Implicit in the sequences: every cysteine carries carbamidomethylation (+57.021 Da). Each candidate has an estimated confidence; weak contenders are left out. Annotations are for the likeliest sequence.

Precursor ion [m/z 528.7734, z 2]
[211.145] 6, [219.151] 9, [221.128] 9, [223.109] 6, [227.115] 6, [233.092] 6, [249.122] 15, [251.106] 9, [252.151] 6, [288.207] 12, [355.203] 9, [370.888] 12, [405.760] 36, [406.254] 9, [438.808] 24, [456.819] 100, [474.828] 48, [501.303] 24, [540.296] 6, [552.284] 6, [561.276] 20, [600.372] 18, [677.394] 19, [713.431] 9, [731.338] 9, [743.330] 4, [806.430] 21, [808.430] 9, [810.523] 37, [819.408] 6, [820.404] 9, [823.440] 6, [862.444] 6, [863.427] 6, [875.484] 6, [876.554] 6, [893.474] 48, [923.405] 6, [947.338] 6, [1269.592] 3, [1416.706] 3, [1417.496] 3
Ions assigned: 288.207 y2; 677.394 y5; 806.430 y6; 893.474 y7; 251.106 b2; 233.092 b2-H2O; 223.109 a2
Leading candidate: YSEFEILR, probability 0.50 / YSEFELLR, probability 0.50

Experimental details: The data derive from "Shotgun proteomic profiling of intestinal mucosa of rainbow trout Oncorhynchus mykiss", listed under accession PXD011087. The sample was taken from Oncorhynchus mykiss. Recorded for this sample: material: posterior intestinal mucosa; treatment: mock exposure (sterile tryptic soya broth); time: 3 days post exposure; extract: FASP tryptic digest. Enzymatic digestion was performed using trypsin. MS/MS acquired on TripleTOF 5600.